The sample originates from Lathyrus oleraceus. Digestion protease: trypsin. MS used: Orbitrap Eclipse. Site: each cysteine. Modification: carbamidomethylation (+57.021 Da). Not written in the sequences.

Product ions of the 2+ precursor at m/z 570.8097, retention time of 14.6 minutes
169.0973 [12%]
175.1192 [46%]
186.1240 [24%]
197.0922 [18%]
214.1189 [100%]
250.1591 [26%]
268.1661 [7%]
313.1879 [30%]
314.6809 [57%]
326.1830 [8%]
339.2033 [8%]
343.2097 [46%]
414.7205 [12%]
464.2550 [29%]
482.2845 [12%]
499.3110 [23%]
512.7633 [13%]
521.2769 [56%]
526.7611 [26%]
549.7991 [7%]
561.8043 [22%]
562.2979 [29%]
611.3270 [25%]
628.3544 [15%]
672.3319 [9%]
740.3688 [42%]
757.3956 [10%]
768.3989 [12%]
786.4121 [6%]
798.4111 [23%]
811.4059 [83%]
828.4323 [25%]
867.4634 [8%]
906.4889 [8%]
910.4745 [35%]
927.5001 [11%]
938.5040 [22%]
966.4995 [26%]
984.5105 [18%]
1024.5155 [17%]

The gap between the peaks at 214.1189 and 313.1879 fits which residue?
That is a gap of 99.0690, so it matches valine (V) (residue mass 99.0684).

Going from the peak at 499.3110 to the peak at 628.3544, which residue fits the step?
Delta = 129.0434; match: glutamate (E) (residue mass 129.0426).

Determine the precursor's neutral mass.
(m/z − 1.00728) × 2 = 1139.605 Da.

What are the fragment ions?
175.12 (y1 +R); 343.21 (y3 +PA); 499.31 (y4 +R); 628.35 (y5 +E); 314.68 (y5^2+); 757.40 (y6 +E); 828.43 (y7 +A); 414.72 (y7^2+); 927.50 (y8 +V); 464.26 (y8^2+); 521.28 (y9^2+ +N); 214.12 (b2 +VN); 313.19 (b3 +V); 798.41 (b7); 966.50 (b9 +PA); 326.18 (y3-NH3); 482.28 (y4-NH3); 611.33 (y5-NH3); 740.37 (y6-NH3); 811.41 (y7-NH3); 910.47 (y8-NH3); 1024.52 (y9-NH3); 512.76 (y9-NH3^2+); 197.09 (b2-NH3); 186.12 (a2); 938.50 (a9); 561.80 (precursor-H2O^2+); 562.30 (precursor-NH3^2+); 169.10 (PA internal)

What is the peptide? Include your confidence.
1. VNVAEERPAR: 99%

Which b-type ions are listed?
b2, b3, b7 and b9.

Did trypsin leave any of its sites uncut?
No site was missed.

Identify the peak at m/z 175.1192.
The identity of the m/z 175.1192 peak is y1: the last residue (R), charge 1+.